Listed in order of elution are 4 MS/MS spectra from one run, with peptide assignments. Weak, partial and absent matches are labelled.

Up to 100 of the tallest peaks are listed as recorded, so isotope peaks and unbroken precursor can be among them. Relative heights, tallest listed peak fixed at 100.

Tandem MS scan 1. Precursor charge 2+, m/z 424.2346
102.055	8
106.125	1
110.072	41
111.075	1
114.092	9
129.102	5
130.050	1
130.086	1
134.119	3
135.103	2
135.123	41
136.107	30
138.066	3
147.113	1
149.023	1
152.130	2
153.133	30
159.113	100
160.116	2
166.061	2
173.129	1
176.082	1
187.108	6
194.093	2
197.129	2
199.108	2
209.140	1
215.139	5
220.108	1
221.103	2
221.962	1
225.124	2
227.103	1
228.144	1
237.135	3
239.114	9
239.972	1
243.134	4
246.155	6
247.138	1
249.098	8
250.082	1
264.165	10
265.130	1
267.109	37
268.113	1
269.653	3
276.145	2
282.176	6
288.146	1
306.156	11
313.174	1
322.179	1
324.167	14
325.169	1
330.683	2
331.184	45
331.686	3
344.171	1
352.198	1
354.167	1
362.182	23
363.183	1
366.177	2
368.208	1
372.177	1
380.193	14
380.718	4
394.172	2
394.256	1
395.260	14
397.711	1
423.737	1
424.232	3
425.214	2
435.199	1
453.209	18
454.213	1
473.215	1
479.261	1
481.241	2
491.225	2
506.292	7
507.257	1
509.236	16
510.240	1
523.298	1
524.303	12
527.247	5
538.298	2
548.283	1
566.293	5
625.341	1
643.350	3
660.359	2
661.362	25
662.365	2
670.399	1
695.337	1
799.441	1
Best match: SVHELEK[Label:13C(6)] (very strong, 99%)
Theoretical neutral mass: 846.4543 Da; Matched intensity: 87%; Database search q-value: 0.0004; Taxon: Mus musculus
Peak assignments:
mz,ion
102.055,imm. E
110.072,imm. H
111.075,imm. H+i
135.123,y1-H2O
136.107,y1-NH3
153.133,y1
159.113,a2
160.116,a2+i
187.108,b2
209.140,int VH-CO
215.139,int EL-CO
225.124,int EL-H2O
237.135,int VH
239.114,int HE-CO
243.134,int EL
249.098,int HE-H2O
264.165,y2-H2O
267.109,int HE
268.113,int HE+i
282.176,y2
306.156,b3-H2O
322.179,y5-H2O²⁺
324.167,b3
325.169,b3+i
331.184,y5²⁺
331.686,y5²⁺+i
354.167,int ELE-H2O
362.182,int HEL-H2O
363.183,int HEL-H2O+i
366.177,int VHE
372.177,int ELE
380.193,int HEL
380.718,y6²⁺
395.260,y3
424.232,p²⁺
425.214,a4
435.199,b4-H2O
453.209,b4
454.213,b4+i
479.261,int VHEL
506.292,y4-H2O
509.236,int HELE
510.240,int HELE+i
524.303,y4
538.298,a5
548.283,b5-H2O
566.293,b5
643.350,y5-H2O
661.362,y5
662.365,y5+i
695.337,b6

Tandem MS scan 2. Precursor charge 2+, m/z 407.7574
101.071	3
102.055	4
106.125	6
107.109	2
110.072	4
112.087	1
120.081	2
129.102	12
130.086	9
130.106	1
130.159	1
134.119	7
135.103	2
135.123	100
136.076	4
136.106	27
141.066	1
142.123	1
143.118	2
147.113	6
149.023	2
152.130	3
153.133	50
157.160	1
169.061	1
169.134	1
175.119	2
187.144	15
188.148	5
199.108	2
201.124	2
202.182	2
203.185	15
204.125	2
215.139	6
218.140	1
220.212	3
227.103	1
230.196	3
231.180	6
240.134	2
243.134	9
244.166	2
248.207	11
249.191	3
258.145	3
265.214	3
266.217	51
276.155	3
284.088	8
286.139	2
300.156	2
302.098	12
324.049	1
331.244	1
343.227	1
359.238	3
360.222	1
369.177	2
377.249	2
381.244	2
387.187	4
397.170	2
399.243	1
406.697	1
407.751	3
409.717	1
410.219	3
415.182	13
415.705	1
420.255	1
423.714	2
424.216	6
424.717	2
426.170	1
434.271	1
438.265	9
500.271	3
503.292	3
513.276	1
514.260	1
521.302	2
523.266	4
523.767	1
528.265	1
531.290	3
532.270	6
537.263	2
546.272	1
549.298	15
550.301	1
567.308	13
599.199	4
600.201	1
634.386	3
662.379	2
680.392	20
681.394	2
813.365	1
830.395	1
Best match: K[Label:13C(6)]LEGDLK[Label:13C(6)] (weak, 50%) / K[Label:13C(6)]LEGDIK[Label:13C(6)] (weak, 50%)
The I/L forms fit the peaks equally well.
Peak assignments for the leading candidate:
mz,ion
102.055,imm. E
135.123,y1-H2O
136.106,y1-NH3
153.133,y1
215.139,int LE-CO
220.212,a2
230.196,b2-H2O
231.180,b2-NH3
243.134,int LE
248.207,b2
249.191,y2-NH3
266.217,y2
284.088,int EGD-H2O
286.139,int GDL
300.156,int LEG
302.098,int EGD
359.238,b3-H2O
360.222,b3-NH3
377.249,b3
381.244,y3
399.243,p-NH3²⁺
415.182,int LEGD
420.255,y4-H2O
434.271,b4
438.265,y4
521.302,a5
531.290,b5-H2O
532.270,b5-NH3
549.298,b5
550.301,b5+i
567.308,y5
634.386,a6
662.379,b6
680.392,y6
681.394,y6+i

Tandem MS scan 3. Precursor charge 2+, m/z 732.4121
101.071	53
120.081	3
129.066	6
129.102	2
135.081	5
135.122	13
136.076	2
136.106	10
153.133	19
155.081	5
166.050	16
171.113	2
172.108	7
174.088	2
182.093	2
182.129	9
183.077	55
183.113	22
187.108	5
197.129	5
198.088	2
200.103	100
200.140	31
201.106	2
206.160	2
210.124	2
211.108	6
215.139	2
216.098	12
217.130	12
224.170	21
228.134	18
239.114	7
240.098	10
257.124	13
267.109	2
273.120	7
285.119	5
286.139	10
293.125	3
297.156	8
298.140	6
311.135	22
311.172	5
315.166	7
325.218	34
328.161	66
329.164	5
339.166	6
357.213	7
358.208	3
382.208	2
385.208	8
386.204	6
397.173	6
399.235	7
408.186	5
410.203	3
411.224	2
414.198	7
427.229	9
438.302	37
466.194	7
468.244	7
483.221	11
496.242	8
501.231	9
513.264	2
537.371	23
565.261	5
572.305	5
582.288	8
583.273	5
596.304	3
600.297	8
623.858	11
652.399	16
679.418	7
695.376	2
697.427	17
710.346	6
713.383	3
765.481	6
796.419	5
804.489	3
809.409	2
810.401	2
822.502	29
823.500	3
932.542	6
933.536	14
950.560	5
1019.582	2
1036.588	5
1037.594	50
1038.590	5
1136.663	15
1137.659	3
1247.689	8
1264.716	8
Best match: AQQVSQGLDVLTAK[Label:13C(6)] (very strong, 99%)
Theoretical neutral mass: 1462.8087 Da; Matched intensity: 74%; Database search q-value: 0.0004; Taxon: Mus musculus
Peak assignments:
mz,ion
101.071,imm. Q
135.122,y1-H2O
136.106,y1-NH3
153.133,y1
171.113,int GL
172.108,a2
182.093,b2-H2O
183.077,b2-NH3
187.108,int VS
197.129,int LT-H2O
198.088,int SQ-H2O
200.103,b2
200.140,int QV-CO
201.106,b2+i
206.160,y2-H2O
215.139,int LT
216.098,int SQ
224.170,y2
228.134,int QV
257.124,int QQ
273.120,int SQG
286.139,int GLD
297.156,int QVS-H2O
311.135,b3-NH3
315.166,int QVS
325.218,y3
328.161,b3
329.164,b3+i
385.208,int GLDV
386.204,int SQGL
399.235,a4
410.203,b4-NH3
414.198,int QGLD
427.229,b4
438.302,y4
537.371,y5
623.858,y12-H2O²⁺
652.399,y6
765.481,y7
804.489,y8-H2O
822.502,y8
823.500,y8+i
932.542,y9-H2O
933.536,y9-NH3
950.560,y9
1019.582,y10-H2O
1037.594,y10
1038.590,y10+i
1136.663,y11
1137.659,y11+i
1247.689,y12-NH3
1264.716,y12

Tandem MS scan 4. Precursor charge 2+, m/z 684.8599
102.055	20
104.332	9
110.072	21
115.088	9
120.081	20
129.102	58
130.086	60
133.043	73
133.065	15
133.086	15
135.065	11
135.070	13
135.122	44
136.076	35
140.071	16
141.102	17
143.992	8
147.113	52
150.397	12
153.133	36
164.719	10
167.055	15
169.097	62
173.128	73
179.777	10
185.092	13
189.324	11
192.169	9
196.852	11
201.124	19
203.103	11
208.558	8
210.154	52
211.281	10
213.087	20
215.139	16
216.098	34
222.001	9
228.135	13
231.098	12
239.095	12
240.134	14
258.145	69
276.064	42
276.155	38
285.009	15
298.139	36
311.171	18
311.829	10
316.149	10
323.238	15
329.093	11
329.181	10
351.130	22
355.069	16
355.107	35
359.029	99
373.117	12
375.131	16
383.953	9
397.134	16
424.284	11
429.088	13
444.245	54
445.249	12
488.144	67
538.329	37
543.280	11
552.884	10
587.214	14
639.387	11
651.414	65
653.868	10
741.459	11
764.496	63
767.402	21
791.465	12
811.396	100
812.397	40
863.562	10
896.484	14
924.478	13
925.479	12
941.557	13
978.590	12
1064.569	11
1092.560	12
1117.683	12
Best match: ETC[Carbamidomethyl]DVIINTLGK[Label:13C(6)] (very strong, 99%)
Theoretical neutral mass: 1367.7062 Da; Matched intensity: 29%; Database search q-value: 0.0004; Taxon: Mus musculus
Peak assignments:
mz,ion
102.055,a1
133.043,imm. C(cam)
135.122,y1-H2O
153.133,y1
203.103,a2
210.154,y2
213.087,b2-H2O
231.098,b2
311.171,int INT-H2O
323.238,y3
329.181,int INT
373.117,b3-H2O
375.131,int C[Carbamidomethyl]DV
424.284,y4
488.144,b4-H2O
538.329,y5
587.214,b5-H2O
651.414,y6
764.496,y7
863.562,y8
978.590,y9

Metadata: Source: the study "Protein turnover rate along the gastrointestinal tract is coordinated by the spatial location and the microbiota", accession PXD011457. Sample from Mus musculus. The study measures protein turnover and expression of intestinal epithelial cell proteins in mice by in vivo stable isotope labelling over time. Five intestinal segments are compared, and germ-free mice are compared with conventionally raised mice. Digestion enzyme: trypsin. Fragmentation = HCD.